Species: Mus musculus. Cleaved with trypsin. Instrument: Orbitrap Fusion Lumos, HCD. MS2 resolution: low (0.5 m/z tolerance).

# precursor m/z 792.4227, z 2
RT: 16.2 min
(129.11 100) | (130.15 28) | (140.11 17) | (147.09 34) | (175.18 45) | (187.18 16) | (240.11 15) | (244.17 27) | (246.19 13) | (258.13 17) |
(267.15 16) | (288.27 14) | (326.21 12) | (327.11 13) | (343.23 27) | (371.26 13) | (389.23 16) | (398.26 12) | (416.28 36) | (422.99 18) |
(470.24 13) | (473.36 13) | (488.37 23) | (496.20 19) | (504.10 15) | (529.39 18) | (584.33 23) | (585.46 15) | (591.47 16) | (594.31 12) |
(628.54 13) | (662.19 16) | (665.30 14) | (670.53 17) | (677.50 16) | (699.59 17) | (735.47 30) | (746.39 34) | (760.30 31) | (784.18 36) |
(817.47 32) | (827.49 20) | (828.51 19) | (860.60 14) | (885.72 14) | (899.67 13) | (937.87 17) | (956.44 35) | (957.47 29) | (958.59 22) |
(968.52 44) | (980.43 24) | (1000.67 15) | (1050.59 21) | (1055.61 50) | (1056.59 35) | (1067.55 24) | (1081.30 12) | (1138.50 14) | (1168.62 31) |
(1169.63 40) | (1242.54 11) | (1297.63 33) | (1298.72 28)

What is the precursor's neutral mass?
1582.831 Da; that is (m/z − 1.00728) times 2.

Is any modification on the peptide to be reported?
No reportable modification.

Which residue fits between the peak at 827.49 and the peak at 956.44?
The residue mass of glutamate (E) is 129.04, which matches the gap of 128.95.

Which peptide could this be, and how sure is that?
SAKELVEQDIQPAR, probability 99%

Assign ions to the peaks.
175.18 -> y1, 246.19 -> y2, 326.21 -> y3-NH3, 343.23 -> y3, 398.26 -> b4-H2O, 416.28 -> b4, 529.39 -> b5, 584.33 -> y5, 827.49 -> y7, 956.44 -> y8, 1055.61 -> y9, 1056.59 -> y9 M+1, 1168.62 -> y10, 1297.63 -> y11, 1298.72 -> y11 M+1

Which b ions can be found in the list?
b4 and b5.